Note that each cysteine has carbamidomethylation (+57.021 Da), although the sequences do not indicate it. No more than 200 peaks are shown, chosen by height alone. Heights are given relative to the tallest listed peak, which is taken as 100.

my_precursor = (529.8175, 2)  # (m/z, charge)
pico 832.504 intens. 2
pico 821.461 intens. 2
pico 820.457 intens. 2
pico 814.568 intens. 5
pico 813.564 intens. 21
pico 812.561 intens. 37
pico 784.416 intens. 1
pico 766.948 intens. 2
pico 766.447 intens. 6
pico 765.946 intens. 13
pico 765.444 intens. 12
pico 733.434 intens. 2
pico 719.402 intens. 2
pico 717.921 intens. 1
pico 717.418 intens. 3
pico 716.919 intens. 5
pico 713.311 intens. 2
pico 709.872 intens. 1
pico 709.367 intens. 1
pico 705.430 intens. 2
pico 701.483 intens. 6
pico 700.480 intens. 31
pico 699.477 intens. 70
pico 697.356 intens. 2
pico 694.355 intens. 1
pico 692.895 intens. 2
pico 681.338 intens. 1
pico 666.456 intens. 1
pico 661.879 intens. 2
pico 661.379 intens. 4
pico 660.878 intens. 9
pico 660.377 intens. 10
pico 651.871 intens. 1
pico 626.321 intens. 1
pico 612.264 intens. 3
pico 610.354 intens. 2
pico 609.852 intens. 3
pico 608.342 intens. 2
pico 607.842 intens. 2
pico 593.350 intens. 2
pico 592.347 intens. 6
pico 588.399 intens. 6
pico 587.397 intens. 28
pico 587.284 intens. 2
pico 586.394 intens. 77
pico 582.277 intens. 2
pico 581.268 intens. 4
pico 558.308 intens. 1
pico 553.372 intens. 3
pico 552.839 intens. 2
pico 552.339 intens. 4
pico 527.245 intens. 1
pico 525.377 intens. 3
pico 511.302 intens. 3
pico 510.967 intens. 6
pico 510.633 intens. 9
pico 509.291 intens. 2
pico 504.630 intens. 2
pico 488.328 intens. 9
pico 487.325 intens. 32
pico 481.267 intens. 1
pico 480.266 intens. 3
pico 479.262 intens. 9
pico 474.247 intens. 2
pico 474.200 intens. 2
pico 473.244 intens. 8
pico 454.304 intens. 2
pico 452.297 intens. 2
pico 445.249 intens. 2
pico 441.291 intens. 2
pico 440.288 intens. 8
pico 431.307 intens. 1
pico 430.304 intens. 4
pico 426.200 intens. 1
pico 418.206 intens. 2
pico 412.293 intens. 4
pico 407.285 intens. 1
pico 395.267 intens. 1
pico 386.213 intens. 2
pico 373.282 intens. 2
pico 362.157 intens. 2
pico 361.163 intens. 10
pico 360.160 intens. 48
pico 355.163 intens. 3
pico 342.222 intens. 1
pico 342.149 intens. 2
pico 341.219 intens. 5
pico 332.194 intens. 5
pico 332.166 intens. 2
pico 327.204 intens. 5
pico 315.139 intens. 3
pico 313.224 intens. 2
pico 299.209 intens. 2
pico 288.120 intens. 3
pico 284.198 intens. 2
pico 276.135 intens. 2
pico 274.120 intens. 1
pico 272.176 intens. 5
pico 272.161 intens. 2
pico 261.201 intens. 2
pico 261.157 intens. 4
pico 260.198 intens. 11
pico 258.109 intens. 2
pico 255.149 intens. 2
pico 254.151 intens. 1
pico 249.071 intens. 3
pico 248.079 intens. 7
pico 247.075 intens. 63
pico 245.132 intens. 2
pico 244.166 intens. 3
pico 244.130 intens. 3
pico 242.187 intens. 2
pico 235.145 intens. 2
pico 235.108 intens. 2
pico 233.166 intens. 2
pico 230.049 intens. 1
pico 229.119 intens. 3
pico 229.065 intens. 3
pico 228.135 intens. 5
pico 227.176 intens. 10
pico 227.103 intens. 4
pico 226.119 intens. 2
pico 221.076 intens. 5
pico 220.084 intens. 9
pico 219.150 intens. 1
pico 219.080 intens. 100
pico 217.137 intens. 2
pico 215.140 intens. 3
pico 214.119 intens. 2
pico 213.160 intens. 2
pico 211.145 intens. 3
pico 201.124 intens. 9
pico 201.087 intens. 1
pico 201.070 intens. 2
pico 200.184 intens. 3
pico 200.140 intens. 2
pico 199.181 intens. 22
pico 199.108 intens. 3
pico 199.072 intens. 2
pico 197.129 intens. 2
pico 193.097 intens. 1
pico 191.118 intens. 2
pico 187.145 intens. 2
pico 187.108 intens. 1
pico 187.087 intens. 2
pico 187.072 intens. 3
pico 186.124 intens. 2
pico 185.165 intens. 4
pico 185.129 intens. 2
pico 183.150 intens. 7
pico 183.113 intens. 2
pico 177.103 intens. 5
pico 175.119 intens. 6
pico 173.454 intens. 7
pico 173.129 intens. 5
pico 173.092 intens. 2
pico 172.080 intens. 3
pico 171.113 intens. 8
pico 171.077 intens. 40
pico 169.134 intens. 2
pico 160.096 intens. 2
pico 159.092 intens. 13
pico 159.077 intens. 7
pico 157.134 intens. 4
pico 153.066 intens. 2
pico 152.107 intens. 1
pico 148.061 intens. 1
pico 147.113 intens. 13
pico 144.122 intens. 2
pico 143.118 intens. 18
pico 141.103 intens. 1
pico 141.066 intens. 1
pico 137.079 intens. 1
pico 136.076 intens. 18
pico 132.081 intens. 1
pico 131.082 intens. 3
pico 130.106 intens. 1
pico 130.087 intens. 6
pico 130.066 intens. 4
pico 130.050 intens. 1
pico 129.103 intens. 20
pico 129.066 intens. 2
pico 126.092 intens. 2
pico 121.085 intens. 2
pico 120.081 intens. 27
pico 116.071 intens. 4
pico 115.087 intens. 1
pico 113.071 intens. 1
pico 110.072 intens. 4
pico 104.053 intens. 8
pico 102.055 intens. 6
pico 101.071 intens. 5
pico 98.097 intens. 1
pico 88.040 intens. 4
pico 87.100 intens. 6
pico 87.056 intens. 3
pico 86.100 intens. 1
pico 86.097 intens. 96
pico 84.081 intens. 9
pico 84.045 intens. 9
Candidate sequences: {"DMLIVGGLLK": "99%"}
Error: -0.1 ppm
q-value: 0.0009
Measured neutral mass: 1057.620 Da
Fragment annotation:
imm K-NH3 84.081
imm L/I 86.097
imm L/I 13C 87.100
a1 88.040
imm M 104.053
y1-H2O 129.103
y1-NH3 130.087
GL-CO internal 143.118
GL-CO internal 13C 144.122
y1 147.113
GL internal 171.113
IV-CO internal 185.165
LI-CO internal 199.181
LI-CO internal 13C 200.184
IV internal 213.160
VGG internal 214.119
ML-CO internal 217.137
a2 219.080
a2 13C 220.084
LI internal 227.176
GGL internal 228.135
b2-H2O 229.065
y2-H2O 242.187
y5²⁺ 244.166
ML internal 245.132
b2 247.075
b2 13C 248.079
y2 260.198
y2 13C 261.201
GLL internal 284.198
IVGG internal 327.204
a3 332.166
GGLL internal 341.219
b3-H2O 342.149
GGLL internal 13C 342.222
b3 360.160
b3 13C 361.163
y3 373.282
y4-H2O 412.293
y4 430.304
y4 13C 431.307
a4 445.249
b4 473.244
b4 13C 474.247
y5 487.325
y5 13C 488.328
y6 586.394
y6 13C 587.397
y6 13C2 588.399
y7 699.477
y7 13C 700.480
y7 13C2 701.483
y8 812.561
y8 13C 813.564
y8 13C2 814.568

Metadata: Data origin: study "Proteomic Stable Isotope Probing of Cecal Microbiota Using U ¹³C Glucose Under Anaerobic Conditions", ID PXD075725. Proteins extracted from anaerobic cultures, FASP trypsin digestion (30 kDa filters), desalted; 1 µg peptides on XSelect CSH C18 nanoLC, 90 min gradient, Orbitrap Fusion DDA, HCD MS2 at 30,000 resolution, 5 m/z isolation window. The sample: organism: mouse cecal microbiota; treatment: 100% U-13C glucose labelling; medium: deoxygenated M9 medium with 0.3 g/L sodium thioglycolate; setting: anaerobic incubation. Protein digestion was performed with trypsin. Acquired on Orbitrap Fusion Lumos with HCD.